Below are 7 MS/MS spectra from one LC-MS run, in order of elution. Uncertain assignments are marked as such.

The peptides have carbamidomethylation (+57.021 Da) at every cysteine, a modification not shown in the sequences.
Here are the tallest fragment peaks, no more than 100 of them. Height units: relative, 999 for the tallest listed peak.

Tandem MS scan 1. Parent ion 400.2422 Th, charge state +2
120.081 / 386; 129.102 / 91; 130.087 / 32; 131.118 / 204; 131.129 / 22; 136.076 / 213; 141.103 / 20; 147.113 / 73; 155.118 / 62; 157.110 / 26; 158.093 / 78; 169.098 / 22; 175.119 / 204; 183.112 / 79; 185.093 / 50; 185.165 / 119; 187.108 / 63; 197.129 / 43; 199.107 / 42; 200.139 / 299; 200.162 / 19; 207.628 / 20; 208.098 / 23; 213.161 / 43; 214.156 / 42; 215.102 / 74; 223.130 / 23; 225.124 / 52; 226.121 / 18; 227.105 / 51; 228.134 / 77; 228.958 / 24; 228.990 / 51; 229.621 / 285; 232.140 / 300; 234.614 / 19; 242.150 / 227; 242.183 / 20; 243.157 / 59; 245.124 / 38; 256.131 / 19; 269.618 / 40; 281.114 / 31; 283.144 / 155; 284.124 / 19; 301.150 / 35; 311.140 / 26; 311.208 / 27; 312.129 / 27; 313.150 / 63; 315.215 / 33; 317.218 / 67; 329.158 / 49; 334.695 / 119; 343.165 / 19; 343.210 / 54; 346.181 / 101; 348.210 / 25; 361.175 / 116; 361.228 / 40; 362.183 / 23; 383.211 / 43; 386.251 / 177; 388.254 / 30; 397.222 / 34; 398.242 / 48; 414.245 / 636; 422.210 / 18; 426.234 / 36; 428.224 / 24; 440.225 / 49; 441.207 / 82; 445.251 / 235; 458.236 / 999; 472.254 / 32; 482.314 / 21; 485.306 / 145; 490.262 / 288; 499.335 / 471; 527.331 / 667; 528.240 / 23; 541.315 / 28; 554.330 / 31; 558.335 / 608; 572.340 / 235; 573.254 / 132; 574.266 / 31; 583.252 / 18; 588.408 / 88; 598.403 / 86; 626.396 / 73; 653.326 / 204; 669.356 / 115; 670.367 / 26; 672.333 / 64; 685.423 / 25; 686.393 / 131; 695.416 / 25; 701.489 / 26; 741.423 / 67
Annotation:
y1 +R	175.119
y3 +GN	346.181
y4 +V	445.251
y4++	223.130
y5 +I	558.335
y6 +Q	686.393
b2 +IQ	242.150
y1-H2O	157.110
y1-NH3	158.093
y3-NH3	329.158
y4-NH3	428.224
b2-NH3	225.124
a2	214.156
Top candidate: IQIVGNR, 85%
Mods: none
Elemental formula: C34H62N12O10
Explained intensity: 17%
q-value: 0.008

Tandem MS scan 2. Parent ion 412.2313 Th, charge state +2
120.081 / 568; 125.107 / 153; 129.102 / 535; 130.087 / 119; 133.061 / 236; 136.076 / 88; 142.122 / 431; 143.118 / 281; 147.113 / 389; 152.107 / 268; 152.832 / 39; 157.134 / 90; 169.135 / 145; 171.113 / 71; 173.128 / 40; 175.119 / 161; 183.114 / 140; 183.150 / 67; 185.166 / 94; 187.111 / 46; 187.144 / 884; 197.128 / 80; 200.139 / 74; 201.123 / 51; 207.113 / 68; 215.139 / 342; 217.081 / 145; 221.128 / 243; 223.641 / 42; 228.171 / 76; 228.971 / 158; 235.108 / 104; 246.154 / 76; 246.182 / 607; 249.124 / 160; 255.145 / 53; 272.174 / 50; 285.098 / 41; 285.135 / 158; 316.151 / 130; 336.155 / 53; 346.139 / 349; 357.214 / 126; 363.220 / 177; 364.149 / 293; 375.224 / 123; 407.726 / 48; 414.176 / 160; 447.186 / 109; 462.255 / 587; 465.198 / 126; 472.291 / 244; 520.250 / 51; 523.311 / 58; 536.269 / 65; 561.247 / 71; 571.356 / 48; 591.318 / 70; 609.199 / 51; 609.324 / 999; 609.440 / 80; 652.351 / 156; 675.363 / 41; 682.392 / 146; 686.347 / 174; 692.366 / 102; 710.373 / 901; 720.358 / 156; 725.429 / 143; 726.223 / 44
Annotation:
y1 +K	147.113
y2 +V	246.182
y3 +E	375.224
y4 +S	462.255
y5 +F	609.324
y6 +T	710.373
b2 +LT	215.139
y1-H2O	129.102
y1-NH3	130.087
y2-H2O	228.171
y3-H2O	357.214
y5-H2O	591.318
y6-H2O	692.366
b2-H2O	197.128
a2	187.144
int(FS-CO)	207.113
int(SE)	217.081
int(TF-CO)	221.128
int(FS)	235.108
int(TF)	249.124
int(SEV)	316.151
int(TFS)	336.155
int(FSE-H2O)	346.139
int(FSE)	364.149
int(TFSE)	465.198
imm F	120.081
Top candidate: LTFSEVK, 98%
Mods: none
Elemental formula: C38H62N8O12
Explained intensity: 62%
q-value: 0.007

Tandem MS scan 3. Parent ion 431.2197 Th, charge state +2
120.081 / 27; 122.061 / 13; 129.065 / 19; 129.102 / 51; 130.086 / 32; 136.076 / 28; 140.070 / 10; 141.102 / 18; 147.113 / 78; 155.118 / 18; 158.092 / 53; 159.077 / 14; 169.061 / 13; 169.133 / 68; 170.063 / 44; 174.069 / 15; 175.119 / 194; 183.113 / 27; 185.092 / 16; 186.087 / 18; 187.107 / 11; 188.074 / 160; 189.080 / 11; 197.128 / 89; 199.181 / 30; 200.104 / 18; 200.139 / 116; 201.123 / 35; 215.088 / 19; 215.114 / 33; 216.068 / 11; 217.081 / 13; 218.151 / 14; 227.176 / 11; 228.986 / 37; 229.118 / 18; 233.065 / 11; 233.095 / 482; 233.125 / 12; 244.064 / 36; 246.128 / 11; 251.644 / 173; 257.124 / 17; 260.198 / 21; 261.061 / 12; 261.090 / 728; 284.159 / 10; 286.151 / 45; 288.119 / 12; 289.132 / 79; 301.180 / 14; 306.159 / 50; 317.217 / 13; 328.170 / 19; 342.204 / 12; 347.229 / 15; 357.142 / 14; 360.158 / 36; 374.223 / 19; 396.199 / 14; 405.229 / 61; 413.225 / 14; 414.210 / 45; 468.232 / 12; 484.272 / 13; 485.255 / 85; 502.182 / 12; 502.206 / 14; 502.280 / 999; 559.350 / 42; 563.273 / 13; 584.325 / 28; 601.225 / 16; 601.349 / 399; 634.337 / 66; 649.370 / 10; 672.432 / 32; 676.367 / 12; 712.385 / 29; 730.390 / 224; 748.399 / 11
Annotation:
y1 +R	175.119
y2 +M	306.159
y3 +V	405.229
y4 +P	502.280
y4++	251.644
y5 +V	601.349
y5++	301.180
y6 +E	730.390
b2 +ME	261.090
b3 +V	360.158
y1-NH3	158.092
y2-NH3	289.132
y4-H2O	484.272
y4-NH3	485.255
y5-NH3	584.325
y6-H2O	712.385
a2	233.095
int(VP-CO)	169.133
int(VP)	197.128
int(EV-CO)	201.123
int(EV)	229.118
int(PVM)	328.170
Top candidate: MEVPVMR, 95%
Mods: none
Elemental formula: C36H64N10O10S2
Explained intensity: 72%
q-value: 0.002

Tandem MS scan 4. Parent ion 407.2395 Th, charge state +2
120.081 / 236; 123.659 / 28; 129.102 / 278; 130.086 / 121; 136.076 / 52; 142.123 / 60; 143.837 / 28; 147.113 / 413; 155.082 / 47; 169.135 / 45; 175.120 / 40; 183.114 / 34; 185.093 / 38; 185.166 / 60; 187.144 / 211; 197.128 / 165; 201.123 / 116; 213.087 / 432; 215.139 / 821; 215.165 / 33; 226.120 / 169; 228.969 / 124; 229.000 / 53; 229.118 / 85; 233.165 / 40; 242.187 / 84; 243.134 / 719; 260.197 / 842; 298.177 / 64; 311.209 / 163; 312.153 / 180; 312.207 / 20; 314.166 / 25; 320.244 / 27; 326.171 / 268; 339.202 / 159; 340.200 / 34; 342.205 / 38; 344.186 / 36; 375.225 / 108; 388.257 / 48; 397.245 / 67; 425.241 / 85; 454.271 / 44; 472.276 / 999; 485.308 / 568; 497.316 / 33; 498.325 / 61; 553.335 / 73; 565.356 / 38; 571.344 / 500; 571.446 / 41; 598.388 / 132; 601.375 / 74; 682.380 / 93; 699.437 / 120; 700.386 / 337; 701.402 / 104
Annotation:
y1 +K	147.113
y2 +L	260.197
y3 +D	375.225
y4 +P	472.276
y5 +V	571.344
y6 +E	700.386
b2 +IE	243.134
b3 +V	342.205
y1-H2O	129.102
y1-NH3	130.086
y2-H2O	242.187
y4-H2O	454.271
y5-H2O	553.335
y6-H2O	682.380
a2	215.139
int(VP-CO)	169.135
int(PD-CO)	185.093
int(VP)	197.128
int(EV-CO)	201.123
int(PD)	213.087
int(EV)	229.118
int(VPD)	312.153
int(EVP)	326.171
int(VPDL)	425.241
Top candidate: IEVPDLK, 95%
Mods: none
Elemental formula: C37H64N8O12
Explained intensity: 69%
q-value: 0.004

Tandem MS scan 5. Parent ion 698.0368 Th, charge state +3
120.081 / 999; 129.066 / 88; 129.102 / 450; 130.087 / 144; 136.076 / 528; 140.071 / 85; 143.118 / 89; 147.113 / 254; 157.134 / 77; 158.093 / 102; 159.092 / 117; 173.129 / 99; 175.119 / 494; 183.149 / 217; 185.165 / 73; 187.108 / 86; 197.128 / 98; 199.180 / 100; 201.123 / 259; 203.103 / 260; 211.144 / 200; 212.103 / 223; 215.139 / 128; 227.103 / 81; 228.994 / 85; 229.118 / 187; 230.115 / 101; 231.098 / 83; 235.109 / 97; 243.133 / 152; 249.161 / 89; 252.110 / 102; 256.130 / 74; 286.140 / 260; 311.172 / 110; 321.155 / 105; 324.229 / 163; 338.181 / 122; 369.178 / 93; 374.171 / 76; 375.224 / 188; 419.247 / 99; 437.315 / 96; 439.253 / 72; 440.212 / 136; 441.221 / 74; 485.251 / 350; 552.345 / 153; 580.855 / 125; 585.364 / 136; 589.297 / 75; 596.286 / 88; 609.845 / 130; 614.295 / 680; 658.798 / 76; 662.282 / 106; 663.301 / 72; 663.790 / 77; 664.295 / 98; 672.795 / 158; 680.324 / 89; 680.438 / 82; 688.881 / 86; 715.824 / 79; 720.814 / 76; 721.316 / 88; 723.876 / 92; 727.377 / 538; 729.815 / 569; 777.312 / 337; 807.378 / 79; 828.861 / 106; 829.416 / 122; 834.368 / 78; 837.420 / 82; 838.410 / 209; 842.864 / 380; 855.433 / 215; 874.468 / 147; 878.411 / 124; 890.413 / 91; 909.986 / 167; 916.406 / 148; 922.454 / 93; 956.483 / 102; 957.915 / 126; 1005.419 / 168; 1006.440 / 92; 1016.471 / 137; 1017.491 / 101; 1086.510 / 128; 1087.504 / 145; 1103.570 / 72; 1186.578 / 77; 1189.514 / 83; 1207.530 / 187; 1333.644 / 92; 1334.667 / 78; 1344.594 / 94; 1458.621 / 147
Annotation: no ion series assigned
Top candidate: unidentified

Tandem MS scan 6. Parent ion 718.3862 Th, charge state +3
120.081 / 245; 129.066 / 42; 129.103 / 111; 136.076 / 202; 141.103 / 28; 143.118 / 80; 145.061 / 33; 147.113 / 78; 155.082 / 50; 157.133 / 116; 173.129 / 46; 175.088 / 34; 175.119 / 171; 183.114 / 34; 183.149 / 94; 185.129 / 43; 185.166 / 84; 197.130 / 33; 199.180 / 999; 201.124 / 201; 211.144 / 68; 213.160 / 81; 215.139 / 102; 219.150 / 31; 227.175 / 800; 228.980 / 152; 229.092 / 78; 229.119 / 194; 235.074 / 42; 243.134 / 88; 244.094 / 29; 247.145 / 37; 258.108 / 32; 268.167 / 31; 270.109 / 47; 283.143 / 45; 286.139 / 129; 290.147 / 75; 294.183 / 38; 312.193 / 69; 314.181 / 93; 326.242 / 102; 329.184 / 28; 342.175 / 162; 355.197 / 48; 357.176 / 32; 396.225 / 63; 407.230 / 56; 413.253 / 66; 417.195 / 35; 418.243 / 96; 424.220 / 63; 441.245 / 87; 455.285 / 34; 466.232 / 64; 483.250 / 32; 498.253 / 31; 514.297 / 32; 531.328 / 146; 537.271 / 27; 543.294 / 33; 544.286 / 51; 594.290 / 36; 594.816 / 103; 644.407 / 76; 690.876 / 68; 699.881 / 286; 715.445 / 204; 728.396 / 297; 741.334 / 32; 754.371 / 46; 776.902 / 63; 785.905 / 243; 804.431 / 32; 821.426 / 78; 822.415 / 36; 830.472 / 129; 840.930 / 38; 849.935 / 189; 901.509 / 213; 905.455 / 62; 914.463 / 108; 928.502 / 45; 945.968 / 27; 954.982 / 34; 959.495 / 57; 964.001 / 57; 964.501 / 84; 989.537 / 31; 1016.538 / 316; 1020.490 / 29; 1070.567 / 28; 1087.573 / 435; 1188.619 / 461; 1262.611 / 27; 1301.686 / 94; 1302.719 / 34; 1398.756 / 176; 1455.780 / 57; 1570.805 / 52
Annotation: no ion series assigned
Top candidate: none found

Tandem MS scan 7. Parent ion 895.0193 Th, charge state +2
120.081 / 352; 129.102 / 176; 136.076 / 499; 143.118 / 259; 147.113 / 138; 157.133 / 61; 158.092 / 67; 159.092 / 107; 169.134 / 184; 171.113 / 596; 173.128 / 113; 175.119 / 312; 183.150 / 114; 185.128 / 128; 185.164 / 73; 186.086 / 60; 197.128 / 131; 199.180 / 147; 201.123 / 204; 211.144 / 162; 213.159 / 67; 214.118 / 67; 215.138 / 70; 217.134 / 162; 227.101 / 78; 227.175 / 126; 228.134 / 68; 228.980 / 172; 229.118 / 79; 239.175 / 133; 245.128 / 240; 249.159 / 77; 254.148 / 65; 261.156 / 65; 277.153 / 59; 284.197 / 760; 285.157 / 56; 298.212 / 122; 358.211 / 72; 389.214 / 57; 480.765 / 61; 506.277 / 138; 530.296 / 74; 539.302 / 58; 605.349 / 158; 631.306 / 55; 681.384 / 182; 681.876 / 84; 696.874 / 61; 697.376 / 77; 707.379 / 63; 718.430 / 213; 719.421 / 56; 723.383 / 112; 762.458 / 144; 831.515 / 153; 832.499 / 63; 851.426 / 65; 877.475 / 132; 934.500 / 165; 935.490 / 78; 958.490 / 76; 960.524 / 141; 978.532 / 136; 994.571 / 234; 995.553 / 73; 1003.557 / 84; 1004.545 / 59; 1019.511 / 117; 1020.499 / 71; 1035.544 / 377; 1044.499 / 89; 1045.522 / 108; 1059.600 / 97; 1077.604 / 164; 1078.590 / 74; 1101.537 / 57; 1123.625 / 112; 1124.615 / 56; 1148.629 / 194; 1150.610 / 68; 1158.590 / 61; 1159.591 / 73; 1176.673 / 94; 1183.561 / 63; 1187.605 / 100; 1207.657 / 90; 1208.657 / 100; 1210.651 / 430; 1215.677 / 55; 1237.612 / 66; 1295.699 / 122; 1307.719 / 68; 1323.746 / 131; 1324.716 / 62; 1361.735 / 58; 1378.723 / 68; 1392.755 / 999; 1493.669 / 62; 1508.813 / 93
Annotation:
y1 +R	175.119
y3 +VD	389.214
y6 +FLL	762.458
y7 +D	877.475
y8 +G	934.500
y9 +T	1035.544
y10 +I	1148.629
y11 +F	1295.699
y12 +P	1392.755
y12++	696.874
b2 +AV	171.113
b3 +L	284.197
y1-NH3	158.092
a2	143.118
int(LPF)	358.211
int(PFITGD)	631.306
imm F	120.081
y12++ M+1	697.376
Top candidate: AVLLPFITGDFLLVDR, 99%
Mods: none
Elemental formula: C86H137N19O22
Explained intensity: 35%
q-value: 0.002

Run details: Experimental condition: organism: Metallosphaera javensis and Candidatus Micrarchaeota ARM-1; material: whole cells; treatment: co-culture with symbiont ARM-1. For digestion, trypsin was used. MS/MS on Orbitrap Exploris 480, fragmentation by HCD.